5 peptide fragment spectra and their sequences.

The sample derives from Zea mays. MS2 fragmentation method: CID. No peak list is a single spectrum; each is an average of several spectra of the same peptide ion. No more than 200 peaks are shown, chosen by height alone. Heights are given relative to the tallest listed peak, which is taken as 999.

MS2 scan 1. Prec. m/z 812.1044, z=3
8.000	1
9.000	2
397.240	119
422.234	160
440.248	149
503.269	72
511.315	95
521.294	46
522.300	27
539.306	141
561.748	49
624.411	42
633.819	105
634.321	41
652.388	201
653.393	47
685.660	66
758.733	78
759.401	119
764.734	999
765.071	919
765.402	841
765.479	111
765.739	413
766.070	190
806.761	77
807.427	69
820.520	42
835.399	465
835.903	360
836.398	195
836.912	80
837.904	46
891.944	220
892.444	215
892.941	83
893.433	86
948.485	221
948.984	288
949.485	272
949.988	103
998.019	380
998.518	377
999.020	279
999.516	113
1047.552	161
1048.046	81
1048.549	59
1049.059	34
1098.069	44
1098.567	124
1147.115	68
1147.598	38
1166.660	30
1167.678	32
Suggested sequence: AAPTVVLLPVWGAGHLMSMLDAGK
Assignment confidence: good, 90%
Intensity explained: 87%
Bond coverage: 8 of 23
Annotation:
internal PTVV: 397.240
b5-H2O+: 422.234
b5+: 440.248
y5+: 503.269
a6+: 511.315
b6-H2O+: 521.294
b6-H2O+ 13C: 522.300
b6+: 539.306
b7+: 652.388
b7+ 13C: 653.393
y22+++: 764.734
y22+++ 13C: 765.071
y22+++ 13C2: 765.402
b8+: 765.479
y22+++ 13C3: 765.739
y16++: 835.399
y16++ 13C: 835.903
y16++ 13C2: 836.398
y16++ 13C3: 836.912
y17++: 891.944
y17++ 13C: 892.444
y17++ 13C2: 892.941
y17++ 13C3: 893.433
y18++: 948.485
y18++ 13C: 948.984
y18++ 13C2: 949.485
y18++ 13C3: 949.988
y19++: 998.019
y19++ 13C: 998.518
y19++ 13C2: 999.020
y19++ 13C3: 999.516
y20++: 1047.552
y20++ 13C: 1048.046
y20++ 13C2: 1048.549
y20++ 13C3: 1049.059
y21++: 1098.069

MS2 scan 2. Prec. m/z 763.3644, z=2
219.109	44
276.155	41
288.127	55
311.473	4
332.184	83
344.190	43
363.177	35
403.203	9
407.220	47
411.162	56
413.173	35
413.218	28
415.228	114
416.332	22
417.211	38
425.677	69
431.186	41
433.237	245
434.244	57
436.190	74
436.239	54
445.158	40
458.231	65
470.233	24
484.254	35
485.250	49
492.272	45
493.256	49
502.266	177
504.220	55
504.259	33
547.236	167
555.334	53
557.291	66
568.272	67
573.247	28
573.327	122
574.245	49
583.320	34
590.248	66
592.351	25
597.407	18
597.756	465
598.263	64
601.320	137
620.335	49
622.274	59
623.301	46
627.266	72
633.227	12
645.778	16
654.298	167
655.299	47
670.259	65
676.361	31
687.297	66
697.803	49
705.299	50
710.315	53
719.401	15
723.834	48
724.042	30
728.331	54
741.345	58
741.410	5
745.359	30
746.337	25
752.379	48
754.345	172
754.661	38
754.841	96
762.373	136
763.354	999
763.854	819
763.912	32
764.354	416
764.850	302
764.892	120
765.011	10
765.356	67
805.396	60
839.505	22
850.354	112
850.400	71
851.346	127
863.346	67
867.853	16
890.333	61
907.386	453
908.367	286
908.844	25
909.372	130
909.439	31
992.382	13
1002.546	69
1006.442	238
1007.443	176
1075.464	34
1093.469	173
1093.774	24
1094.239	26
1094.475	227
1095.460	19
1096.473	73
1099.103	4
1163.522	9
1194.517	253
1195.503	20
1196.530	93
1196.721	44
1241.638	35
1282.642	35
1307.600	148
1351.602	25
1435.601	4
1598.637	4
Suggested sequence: AFLTSVGYNHC(+57.02)TR
Assignment confidence: firm, 99%
Intensity explained: 64%
Bond coverage: 11 of 12
Annotation:
b2+: 219.109
y2+: 276.155
b3+: 332.184
b4-H2O+: 415.228
y6++: 425.677
b4+: 433.237
b4+ 13C: 434.244
y3+: 436.190
b5-H2O+: 502.266
y9++: 547.236
y4+: 573.247
y10++: 597.756
y10++ 13C: 598.263
b6-H2O+: 601.320
y11-NH3++: 645.778
y11++: 654.298
y5-NH3+: 670.259
b7+: 676.361
y5+: 687.297
precursor-H2O++: 754.345
precursor-H2O++ 13C: 754.841
precursor++: 763.354
precursor++ 13C: 763.854
precursor++ 13C2: 764.354
precursor++ 13C3: 764.850
y6+: 850.354
y7-NH3+: 890.333
y7+: 907.386
y8+: 1006.442
y8+ 13C: 1007.443
y9-H2O+: 1075.464
y9+: 1093.469
y9+ 13C: 1094.475
y9+ 13C2: 1095.460
y10+: 1194.517
y10+ 13C: 1195.503
y11+: 1307.600
b12+: 1351.602

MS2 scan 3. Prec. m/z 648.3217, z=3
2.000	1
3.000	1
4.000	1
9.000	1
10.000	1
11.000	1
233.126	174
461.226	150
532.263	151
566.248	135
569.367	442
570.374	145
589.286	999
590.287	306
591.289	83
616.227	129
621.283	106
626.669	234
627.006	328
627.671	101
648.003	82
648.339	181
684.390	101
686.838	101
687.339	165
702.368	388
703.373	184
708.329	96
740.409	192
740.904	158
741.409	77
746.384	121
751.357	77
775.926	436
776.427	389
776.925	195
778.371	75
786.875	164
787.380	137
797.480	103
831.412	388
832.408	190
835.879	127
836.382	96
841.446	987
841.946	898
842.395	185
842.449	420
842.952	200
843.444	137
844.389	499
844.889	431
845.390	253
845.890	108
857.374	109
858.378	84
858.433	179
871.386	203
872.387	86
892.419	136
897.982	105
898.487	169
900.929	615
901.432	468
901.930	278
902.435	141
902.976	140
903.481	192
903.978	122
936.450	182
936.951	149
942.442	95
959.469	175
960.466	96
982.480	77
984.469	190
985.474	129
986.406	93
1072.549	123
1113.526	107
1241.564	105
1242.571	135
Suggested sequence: AALDAEHYLQEIGAQEGK
Assignment confidence: firm, 99%
Intensity explained: 52%
Bond coverage: 14 of 17
Annotation:
y4+: 461.226
y5+: 532.263
y6+: 589.286
y6+ 13C: 590.287
y6+ 13C2: 591.289
b11++: 621.283
y12++: 686.838
y12++ 13C: 687.339
y7+: 702.368
y7+ 13C: 703.373
b7+: 708.329
y13++: 751.357
y14-NH3++: 778.371
y14++: 786.875
y14++ 13C: 787.380
y8+: 831.412
y8+ 13C: 832.408
y15-NH3++: 835.879
y15-NH3++ 13C: 836.382
y15++: 844.389
y15++ 13C: 844.889
y15++ 13C2: 845.390
y15++ 13C3: 845.890
b8+: 871.386
b8+ 13C: 872.387
y16-NH3++: 892.419
y16++: 900.929
y16++ 13C: 901.432
y16++ 13C2: 901.930
y16++ 13C3: 902.435
y17++: 936.450
y17++ 13C: 936.951
y9-NH3+: 942.442
y9+: 959.469
y9+ 13C: 960.466
b9+: 984.469
b9+ 13C: 985.474
y10+: 1072.549
b11+: 1241.564
b11+ 13C: 1242.571

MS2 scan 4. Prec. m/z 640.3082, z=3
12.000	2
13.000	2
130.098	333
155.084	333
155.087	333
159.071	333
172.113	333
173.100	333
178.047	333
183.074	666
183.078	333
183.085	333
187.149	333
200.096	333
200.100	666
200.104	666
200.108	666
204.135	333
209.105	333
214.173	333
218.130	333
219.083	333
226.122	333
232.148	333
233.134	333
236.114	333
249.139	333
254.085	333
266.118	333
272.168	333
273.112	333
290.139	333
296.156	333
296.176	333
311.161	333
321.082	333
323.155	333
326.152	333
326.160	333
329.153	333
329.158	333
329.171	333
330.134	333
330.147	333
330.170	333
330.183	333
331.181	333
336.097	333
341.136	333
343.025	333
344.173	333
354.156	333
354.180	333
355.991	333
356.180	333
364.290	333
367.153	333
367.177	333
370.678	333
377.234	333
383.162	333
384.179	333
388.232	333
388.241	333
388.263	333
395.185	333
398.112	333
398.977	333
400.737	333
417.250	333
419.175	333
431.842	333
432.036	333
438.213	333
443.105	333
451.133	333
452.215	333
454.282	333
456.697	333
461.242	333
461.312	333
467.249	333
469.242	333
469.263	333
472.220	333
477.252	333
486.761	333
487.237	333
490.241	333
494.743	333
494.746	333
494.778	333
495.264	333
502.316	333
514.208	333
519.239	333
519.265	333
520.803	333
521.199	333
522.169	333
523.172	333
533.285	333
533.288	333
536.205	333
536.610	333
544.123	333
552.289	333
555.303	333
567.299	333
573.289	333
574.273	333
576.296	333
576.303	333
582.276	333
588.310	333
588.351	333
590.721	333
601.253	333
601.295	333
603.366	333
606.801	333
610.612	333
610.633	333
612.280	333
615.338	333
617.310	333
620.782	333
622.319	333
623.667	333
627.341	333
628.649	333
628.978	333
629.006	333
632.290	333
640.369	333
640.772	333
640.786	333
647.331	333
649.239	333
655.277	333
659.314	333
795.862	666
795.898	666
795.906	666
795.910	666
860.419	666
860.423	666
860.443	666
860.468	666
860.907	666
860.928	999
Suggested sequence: AQEATTSEILAGEDDRGR
Assignment confidence: good, 90%
Intensity explained: 10%
Bond coverage: 7 of 17
Annotation:
a2+: 172.113
b2-NH3+: 183.078
b2+: 200.104
y2+: 232.148
b3+: 329.153
b4-NH3+: 383.162
y3+: 388.241
y8++: 438.213
y9++: 494.743
y5-NH3+: 601.295
y11-H2O++: 606.801
y12++: 659.314
y15++: 795.898
y16++: 860.419

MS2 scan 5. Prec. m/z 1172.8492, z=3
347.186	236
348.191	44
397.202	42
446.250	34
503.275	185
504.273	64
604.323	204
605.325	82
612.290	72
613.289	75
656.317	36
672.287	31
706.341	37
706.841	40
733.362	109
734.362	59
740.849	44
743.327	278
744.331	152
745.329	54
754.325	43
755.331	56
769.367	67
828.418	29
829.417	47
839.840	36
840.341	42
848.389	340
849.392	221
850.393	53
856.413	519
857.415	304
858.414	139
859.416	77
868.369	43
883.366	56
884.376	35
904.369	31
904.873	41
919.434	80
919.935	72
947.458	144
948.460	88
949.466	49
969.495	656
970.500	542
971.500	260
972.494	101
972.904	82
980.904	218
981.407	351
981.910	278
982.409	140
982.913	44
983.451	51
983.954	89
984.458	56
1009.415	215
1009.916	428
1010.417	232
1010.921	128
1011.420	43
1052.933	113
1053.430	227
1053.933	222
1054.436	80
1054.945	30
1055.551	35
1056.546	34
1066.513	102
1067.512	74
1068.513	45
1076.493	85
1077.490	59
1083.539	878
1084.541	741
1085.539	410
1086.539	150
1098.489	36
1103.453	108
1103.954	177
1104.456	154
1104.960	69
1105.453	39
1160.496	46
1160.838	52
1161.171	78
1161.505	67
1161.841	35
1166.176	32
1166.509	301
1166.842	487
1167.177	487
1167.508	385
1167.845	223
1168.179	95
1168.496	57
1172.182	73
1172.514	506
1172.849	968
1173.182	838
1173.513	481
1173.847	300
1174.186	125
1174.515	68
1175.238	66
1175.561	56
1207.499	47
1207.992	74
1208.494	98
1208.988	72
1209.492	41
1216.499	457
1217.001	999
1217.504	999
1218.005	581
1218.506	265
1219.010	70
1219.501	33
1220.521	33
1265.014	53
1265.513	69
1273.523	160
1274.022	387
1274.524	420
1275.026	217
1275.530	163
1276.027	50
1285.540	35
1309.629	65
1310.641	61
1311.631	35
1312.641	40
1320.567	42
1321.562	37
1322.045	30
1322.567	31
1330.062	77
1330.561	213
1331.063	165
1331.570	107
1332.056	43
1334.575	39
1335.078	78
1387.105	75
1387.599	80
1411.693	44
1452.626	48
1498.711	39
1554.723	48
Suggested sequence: APDLSQMILN(+0.98)PETSGPGQEDN(+0.98)DEEVDETGVEAK
Assignment confidence: good, 85%
Other candidates: APDLSQMILN(+0.98)PETSGPGQ(+0.98)EDNDEEVDETGVEAK (speculative, 10%)
The doubt is over which residue is modified.
Intensity explained: 57%
Bond coverage: 22 of 32
Annotation for the leading candidate:
y3+: 347.186
y3+ 13C: 348.191
b4+: 397.202
y4+: 446.250
y5+: 503.275
y5+ 13C: 504.273
y6+: 604.323
y6+ 13C: 605.325
b6+: 612.290
internal PDLSQM: 672.287
y7+: 733.362
y7+ 13C: 734.362
b7+: 743.327
b7+ 13C: 744.331
b7+ 13C2: 745.329
a8+: 828.418
y15++: 840.341
y8+: 848.389
y8+ 13C: 849.392
y8+ 13C2: 850.393
b8+: 856.413
b8+ 13C: 857.415
b8+ 13C2: 858.414
b8+ 13C3: 859.416
y16++: 904.369
y16++ 13C: 904.873
y9+: 947.458
y9+ 13C: 948.460
y9+ 13C2: 949.466
b9+: 969.495
b9+ 13C: 970.500
b9+ 13C2: 971.500
b9+ 13C3: 972.494
y18-NH3++: 972.904
y18++: 981.407
y18++ 13C: 981.910
y18++ 13C2: 982.409
y18++ 13C3: 982.913
y19++: 1009.916
y19++ 13C: 1010.417
y19++ 13C2: 1010.921
y19++ 13C3: 1011.420
y20++: 1053.430
y20++ 13C: 1053.933
y20++ 13C2: 1054.436
y20++ 13C3: 1054.945
b10-H2O+: 1066.513
b10-H2O+ 13C: 1067.512
b10-H2O+ 13C2: 1068.513
y10+: 1076.493
y10+ 13C: 1077.490
y21++: 1103.954
y21++ 13C: 1104.456
y21++ 13C2: 1104.960
y21++ 13C3: 1105.453
y22++: 1168.496
precursor+++: 1172.849
precursor+++ 13C: 1173.182
precursor+++ 13C2: 1173.513
precursor+++ 13C3: 1173.847
y23++: 1217.001
y23++ 13C: 1217.504
y23++ 13C2: 1218.005
y23++ 13C3: 1218.506
y12+: 1320.567
y12+ 13C: 1321.562
y25-H2O++: 1322.045
y25-H2O++ 13C: 1322.567
b13+: 1411.693
b14+: 1498.711